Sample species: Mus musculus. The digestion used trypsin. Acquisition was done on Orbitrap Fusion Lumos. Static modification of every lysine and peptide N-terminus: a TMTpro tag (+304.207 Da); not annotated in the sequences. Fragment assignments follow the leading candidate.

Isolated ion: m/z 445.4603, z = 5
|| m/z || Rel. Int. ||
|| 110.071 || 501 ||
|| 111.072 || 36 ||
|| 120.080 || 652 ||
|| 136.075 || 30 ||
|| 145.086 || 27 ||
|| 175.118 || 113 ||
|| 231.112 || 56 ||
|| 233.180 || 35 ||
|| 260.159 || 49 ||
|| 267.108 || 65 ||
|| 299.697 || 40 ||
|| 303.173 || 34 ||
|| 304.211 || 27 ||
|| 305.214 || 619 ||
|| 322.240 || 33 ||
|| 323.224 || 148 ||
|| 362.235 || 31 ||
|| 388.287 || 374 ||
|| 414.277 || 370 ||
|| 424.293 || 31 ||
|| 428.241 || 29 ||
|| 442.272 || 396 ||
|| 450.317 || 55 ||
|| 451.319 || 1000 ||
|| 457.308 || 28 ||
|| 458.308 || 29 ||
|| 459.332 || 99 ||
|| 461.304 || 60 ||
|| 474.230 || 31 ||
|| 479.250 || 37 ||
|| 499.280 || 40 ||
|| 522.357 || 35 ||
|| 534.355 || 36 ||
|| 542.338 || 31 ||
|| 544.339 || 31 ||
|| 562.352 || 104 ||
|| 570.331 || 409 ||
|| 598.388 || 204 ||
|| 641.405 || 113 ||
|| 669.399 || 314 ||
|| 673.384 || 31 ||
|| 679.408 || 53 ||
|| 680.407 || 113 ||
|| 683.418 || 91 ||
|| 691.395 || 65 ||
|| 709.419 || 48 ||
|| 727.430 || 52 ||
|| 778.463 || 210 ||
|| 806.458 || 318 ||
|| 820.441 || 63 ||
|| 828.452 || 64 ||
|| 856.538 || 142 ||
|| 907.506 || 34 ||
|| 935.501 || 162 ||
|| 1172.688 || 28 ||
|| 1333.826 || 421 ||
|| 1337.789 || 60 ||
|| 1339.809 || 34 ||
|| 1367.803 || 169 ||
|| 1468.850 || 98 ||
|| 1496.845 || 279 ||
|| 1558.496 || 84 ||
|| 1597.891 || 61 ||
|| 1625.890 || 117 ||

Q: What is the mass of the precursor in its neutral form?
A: Taking the proton mass 1.00728 off the m/z and then multiplying by 5 gives 2222.265 Da.

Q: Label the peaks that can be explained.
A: 451.319 is y1 +K, 598.388 is y2 +F, 299.697 is y2²⁺, 727.430 is y3 +E, 709.419 is y6²⁺ +EKE, 442.272 is b1 +H, 570.331 is b2 +Q, 669.399 is b3 +V, 806.458 is b4 +H, 935.501 is b5 +E, 1367.803 is b6 +K, 1496.845 is b7 +E, 1625.890 is b8 +E, 414.277 is a1, 542.338 is a2, 641.405 is a3, 778.463 is a4, 907.506 is a5, 1339.809 is a6, 1468.850 is a7, 1597.891 is a8, 267.108 is int. HE, 534.355 is int. EK-CO, 544.339 is int. EK-H2O, 562.352 is int. EK, 673.384 is int. EKE-H2O, 691.395 is int. EKE, 820.441 is int. EKEE, 828.452 is int. HEKE, 110.071 is imm H, 120.080 is imm F, 305.214 is intact tag, 111.072 is imm H isotope

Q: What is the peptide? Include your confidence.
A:
* HQVHEKEEFK (secure)

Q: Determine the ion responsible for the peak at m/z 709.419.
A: The identity of the m/z 709.419 peak is y6²⁺: the last 6 residues (EKEEFK), charge 2+.

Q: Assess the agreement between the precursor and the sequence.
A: Calculated m/z: 445.4599; error: +1.0 ppm.

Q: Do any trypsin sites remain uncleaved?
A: No cut occurred after K6, so the count is 1.

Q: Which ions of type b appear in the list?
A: b1, b2, b3, b4, b5, b6, b7 and b8.